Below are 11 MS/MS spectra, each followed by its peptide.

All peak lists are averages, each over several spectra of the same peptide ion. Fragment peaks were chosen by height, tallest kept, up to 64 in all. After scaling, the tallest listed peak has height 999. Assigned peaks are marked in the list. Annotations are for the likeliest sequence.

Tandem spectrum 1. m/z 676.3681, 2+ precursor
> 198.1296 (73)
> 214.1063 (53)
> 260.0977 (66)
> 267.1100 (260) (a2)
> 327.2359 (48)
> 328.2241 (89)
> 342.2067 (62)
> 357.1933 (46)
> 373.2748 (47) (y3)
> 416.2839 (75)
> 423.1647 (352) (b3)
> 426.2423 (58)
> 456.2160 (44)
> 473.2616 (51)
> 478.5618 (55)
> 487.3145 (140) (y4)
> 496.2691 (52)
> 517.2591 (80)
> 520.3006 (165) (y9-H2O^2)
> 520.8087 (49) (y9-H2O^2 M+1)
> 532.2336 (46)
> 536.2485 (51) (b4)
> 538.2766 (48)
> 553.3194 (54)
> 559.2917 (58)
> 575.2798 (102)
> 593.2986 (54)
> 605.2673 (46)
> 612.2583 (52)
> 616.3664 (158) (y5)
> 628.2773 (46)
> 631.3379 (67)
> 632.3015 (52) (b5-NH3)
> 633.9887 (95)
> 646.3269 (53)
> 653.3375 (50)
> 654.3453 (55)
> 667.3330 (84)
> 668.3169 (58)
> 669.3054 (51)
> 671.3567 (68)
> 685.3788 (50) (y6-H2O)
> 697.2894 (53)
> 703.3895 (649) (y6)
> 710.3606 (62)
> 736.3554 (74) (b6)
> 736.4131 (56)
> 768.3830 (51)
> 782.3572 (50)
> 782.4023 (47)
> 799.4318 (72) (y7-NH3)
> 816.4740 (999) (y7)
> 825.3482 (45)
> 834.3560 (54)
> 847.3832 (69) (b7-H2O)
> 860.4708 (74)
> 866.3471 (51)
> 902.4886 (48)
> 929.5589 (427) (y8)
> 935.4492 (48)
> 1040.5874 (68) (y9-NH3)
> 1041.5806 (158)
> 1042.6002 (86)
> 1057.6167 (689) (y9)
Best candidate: YMQILSENLLK - firm

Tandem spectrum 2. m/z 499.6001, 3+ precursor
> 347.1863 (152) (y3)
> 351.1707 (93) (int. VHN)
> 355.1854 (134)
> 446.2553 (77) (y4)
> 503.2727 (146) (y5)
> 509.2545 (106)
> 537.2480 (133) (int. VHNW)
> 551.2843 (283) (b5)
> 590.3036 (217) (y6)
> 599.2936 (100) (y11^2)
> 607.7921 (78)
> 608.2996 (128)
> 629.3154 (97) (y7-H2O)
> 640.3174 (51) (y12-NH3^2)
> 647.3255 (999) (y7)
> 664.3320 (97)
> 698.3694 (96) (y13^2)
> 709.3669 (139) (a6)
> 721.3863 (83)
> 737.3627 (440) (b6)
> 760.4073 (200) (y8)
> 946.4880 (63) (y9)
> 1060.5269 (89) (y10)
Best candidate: TVVHNWLGSGVAEK - firm

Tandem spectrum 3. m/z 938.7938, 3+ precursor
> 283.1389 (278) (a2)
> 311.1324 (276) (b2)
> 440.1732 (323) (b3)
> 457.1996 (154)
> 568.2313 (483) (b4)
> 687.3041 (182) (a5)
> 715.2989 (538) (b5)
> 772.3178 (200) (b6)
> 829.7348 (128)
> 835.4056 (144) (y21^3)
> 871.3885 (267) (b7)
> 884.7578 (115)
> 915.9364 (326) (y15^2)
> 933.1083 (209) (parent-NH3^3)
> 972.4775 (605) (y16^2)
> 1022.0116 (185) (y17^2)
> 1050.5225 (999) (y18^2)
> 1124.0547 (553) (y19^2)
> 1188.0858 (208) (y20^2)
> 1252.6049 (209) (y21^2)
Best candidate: YFEQFGVITDVVVMYDHNTQRPR - good

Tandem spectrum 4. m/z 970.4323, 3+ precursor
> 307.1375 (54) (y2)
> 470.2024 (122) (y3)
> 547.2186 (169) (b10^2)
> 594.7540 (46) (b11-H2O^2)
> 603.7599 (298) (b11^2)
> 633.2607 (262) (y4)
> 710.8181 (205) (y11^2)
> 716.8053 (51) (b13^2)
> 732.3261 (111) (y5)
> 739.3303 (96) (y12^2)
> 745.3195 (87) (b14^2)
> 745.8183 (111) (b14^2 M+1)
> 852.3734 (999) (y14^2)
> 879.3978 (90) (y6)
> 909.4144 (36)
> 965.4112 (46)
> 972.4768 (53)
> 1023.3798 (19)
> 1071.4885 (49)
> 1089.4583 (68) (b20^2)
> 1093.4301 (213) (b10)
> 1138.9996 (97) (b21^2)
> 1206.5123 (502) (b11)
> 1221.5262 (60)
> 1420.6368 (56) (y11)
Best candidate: TTHTYSSEDALPEGPESDLFVYYC(+57.02)K - good

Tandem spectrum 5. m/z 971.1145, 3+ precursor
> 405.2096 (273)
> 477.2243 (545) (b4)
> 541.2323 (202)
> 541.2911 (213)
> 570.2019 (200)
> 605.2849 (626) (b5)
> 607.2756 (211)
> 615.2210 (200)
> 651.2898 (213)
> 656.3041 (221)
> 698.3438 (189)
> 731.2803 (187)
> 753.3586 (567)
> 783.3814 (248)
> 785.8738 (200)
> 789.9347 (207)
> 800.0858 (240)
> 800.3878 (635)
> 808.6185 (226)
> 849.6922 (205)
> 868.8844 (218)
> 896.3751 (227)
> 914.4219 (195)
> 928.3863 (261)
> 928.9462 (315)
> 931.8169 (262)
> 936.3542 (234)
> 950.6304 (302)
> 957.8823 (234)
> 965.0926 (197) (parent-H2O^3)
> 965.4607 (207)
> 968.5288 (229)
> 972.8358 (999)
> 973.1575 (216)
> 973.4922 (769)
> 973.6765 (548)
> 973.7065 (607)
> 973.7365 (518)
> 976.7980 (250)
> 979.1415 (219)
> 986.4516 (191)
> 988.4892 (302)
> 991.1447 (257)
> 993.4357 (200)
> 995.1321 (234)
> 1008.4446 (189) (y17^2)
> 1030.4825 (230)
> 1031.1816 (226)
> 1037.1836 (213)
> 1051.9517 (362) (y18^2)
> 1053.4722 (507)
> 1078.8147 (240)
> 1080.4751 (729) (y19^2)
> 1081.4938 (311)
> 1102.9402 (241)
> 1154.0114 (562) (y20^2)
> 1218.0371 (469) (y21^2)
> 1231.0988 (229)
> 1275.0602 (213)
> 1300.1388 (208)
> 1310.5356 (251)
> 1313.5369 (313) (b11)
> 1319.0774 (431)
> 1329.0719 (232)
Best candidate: YIAEQFGSC(+57.02)WASFRPQYMIGSGNNK - good

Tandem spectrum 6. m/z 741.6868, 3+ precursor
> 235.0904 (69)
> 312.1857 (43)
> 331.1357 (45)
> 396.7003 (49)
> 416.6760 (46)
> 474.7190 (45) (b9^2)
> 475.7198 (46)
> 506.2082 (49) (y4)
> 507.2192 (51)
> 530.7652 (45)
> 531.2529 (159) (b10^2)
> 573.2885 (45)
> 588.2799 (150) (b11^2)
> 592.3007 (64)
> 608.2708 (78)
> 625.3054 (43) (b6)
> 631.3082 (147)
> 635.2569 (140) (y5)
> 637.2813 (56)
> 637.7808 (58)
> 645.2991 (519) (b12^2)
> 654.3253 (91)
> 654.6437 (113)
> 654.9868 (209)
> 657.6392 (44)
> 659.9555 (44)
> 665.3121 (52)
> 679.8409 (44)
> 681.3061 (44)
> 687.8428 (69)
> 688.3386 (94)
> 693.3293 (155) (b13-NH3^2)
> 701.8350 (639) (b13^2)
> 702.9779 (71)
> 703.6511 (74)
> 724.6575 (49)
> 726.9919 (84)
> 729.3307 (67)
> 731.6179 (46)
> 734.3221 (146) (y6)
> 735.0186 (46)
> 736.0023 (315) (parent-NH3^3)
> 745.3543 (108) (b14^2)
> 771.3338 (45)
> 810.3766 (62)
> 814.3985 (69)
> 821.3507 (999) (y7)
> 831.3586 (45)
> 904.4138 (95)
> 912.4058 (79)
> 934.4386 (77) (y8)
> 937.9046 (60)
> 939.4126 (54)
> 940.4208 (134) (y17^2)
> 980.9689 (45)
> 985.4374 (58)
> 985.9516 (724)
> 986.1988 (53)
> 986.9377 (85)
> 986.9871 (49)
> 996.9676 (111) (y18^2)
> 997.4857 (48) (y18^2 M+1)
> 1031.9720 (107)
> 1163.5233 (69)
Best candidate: VMIGHSGHELNNISVEDSER - firm

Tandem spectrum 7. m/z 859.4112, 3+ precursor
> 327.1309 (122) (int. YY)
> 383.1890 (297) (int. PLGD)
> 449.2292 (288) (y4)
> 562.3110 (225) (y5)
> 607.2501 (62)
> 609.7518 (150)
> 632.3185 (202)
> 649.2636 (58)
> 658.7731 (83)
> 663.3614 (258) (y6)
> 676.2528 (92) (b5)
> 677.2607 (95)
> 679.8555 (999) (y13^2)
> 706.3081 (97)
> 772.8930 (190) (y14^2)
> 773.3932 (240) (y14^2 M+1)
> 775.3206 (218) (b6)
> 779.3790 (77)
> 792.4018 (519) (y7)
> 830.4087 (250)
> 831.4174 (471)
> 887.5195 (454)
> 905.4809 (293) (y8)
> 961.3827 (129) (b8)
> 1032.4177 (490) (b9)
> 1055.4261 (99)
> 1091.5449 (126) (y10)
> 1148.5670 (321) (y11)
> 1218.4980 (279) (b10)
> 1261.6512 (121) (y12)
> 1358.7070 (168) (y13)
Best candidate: YGEYYVDAAWPLGDAIETLSSQK - firm

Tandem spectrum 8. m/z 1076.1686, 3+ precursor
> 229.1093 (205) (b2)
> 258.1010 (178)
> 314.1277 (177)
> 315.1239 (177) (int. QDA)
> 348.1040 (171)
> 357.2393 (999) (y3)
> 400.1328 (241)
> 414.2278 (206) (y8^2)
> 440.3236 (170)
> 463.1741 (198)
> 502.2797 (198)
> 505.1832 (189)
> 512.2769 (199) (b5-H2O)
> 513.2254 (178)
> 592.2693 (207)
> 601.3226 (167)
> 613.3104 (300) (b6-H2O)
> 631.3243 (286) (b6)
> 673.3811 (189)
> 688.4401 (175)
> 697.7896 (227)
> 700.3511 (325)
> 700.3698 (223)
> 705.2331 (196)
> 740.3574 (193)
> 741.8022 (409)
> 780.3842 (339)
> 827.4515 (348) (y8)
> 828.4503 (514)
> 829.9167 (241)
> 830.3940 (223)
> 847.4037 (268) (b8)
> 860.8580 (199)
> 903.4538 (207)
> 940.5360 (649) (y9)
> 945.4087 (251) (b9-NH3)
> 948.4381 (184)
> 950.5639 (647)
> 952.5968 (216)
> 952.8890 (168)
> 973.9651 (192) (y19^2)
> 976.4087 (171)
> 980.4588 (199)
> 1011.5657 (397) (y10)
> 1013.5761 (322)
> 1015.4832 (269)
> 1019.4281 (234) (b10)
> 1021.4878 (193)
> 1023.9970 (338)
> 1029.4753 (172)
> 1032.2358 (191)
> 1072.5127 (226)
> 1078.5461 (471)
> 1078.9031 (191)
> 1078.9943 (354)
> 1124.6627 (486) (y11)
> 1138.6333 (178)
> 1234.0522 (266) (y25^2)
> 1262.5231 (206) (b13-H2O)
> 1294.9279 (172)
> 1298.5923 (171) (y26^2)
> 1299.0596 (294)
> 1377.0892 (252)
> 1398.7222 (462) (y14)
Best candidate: VESTITESN(+0.98)GSSSMASVC(+57.02)GGC(+57.02)LALQDAGVPIK - good

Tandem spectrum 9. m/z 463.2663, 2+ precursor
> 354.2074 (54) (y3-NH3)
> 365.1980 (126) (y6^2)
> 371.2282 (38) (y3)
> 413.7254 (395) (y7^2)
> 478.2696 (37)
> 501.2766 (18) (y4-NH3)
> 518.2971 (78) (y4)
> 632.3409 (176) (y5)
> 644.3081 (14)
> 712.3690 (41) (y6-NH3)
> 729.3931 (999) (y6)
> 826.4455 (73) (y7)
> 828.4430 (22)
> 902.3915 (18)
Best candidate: VPPNFPVR - firm

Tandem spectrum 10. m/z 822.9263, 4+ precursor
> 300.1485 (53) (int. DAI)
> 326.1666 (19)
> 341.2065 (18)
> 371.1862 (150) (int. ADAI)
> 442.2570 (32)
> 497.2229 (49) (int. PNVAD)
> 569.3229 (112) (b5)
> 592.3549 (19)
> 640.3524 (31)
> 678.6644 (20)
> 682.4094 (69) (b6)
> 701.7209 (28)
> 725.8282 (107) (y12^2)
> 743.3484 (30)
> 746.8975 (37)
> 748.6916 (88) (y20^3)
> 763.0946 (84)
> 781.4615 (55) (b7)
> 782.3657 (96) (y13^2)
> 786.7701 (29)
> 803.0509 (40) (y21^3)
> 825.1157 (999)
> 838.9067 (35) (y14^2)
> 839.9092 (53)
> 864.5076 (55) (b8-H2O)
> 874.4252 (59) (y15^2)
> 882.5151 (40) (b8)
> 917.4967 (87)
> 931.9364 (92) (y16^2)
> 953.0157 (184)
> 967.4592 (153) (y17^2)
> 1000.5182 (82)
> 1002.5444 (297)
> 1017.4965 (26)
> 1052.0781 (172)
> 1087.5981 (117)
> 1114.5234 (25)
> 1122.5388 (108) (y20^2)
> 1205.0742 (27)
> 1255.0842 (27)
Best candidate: VLEINLVTYPNVADAILANGMFSHYDRPR - good

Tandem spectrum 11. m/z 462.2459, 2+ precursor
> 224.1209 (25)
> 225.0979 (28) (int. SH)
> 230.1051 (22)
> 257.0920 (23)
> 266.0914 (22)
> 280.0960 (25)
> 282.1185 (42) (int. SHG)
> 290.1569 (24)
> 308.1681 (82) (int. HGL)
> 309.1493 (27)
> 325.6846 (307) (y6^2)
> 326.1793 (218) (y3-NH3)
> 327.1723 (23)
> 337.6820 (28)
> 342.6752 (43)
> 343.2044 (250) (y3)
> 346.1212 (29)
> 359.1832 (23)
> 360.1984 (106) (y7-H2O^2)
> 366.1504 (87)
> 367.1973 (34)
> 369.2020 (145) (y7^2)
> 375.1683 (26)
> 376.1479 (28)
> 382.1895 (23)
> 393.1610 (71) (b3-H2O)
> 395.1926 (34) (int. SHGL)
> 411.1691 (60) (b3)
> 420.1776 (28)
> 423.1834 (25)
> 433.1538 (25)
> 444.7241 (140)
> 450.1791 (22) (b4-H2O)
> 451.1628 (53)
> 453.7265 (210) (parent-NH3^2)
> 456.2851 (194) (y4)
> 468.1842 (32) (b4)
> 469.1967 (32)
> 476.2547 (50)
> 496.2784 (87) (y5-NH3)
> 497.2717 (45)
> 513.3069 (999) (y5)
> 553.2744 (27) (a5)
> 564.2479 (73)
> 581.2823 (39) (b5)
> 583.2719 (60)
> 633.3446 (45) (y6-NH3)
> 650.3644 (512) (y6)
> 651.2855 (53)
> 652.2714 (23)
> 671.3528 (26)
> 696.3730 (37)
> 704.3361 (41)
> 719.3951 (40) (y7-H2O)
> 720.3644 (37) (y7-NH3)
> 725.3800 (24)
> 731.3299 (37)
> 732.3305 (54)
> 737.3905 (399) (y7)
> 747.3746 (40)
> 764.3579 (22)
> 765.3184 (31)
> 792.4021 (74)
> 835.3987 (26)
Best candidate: WSHGLPAR - firm

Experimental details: Material from Zea mays was analysed. Fragmentation = CID.